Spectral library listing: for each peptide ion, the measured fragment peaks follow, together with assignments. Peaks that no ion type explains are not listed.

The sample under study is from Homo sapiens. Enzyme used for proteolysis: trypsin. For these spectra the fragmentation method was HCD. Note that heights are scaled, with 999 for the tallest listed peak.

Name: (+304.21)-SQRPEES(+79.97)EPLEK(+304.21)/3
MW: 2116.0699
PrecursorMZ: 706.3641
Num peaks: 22
227.10 46 internal PE
305.21 86 intact tag
338.71 28 b3++
356.15 38 internal PEE
392.25 32 b1+
451.32 187 y1+
451.75 38 b5++
516.27 64 b6++
550.79 135 b7-H3PO4++
580.36 90 y2+
615.31 175 b8-H3PO4++
659.38 70 b3-NH3+
673.70 999 prec-H3PO4+++
693.44 26 y3+
700.36 35 prec-H2O+++
784.90 62 b11-H3PO4++
790.50 175 y4+
901.53 27 y5-H2O+
919.54 26 y5+
1031.54 27 b6+
1229.61 48 b8-H3PO4+
1568.78 30 b11-H3PO4+
ID confidence: 99%

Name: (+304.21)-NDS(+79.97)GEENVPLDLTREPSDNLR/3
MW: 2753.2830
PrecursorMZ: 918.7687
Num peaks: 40
158.09 28 y1-NH3+
175.12 170 y1+
305.21 25 intact tag
326.17 59 internal PLD
385.22 27 y3-NH3+
402.25 237 y3+
419.26 35 b1+
534.28 72 b2+
600.82 164 y10++
603.30 50 b3-H3PO4+
660.33 18 b4-H3PO4+
701.36 154 y6+
763.40 55 y13++
789.37 37 b5-H3PO4+
830.40 38 y7+
869.95 24 y15++
870.46 43 y15++ iso1
886.11 441 prec-H3PO4+++
886.44 999 prec-H3PO4+++ iso1
887.35 22 b5+
912.76 20 prec-H2O+++
913.10 58 prec-NH3+++
934.48 25 y16++
934.98 41 y16++ iso1
1027.51 51 y18++
1032.45 40 b7-H3PO4+
1062.02 51 y19-H3PO4++
1062.52 95 y19-H3PO4++ iso1
1070.52 32 y9-NH3+
1071.52 36 y9-NH3+ iso1
1128.04 27 b18-H3PO4++
1128.54 48 b18-H3PO4++ iso1
1130.43 20 b7+
1131.52 33 b8-H3PO4+
1183.60 31 y10-NH3+
1200.63 30 y10+
1229.50 22 b8+
1298.64 21 y11-NH3+
1456.69 19 b11-H3PO4+
1508.77 76 y13-NH3+
ID confidence: 99%